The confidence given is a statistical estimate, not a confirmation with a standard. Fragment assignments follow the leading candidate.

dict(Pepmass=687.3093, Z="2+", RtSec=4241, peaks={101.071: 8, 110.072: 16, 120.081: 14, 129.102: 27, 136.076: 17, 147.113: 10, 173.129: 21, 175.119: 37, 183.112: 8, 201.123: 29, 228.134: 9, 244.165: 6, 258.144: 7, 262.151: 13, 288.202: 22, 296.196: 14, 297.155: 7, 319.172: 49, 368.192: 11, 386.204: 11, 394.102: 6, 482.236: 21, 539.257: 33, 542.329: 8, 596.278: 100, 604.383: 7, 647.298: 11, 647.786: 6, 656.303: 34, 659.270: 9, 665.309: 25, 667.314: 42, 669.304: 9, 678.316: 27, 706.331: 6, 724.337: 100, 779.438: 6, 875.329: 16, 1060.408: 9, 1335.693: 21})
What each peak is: [(175.119, "y1"), (262.151, "y2"), (319.172, "y3"), (482.236, "y4"), (539.257, "y5"), (596.278, "y6"), (667.314, "y7"), (724.337, "y8"), (875.329, "y9"), (1060.408, "y12"), (201.123, "b2"), (706.331, "y8-H2O"), (183.112, "b2-H2O"), (296.196, "b3-H2O"), (173.129, "a2"), (228.134, "internal LGG"), (258.144, "internal SLG"), (136.076, "imm. Y")]
Peptide: ISLGGAC[Trioxidation]GAGGYGSR (0.90)
PTMs: trioxidation on C7; Precursor mass error: -0.1 ppm; Matched intensity: 64%; Bond coverage: 11 of 14; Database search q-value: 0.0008; From protein: Keratin, type II cytoskeletal 5 (Krt5, Q922U2); Neutral mass: 1372.604 Da

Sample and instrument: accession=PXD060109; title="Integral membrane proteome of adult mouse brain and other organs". Derived from Mus musculus. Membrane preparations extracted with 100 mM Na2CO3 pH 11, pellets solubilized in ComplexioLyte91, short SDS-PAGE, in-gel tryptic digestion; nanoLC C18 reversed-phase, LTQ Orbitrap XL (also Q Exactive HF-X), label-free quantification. Experimental condition: genotype: wild type; material: bladder; extract: integral membrane fraction (carbonate-extracted); time: adult. enzyme=trypsin.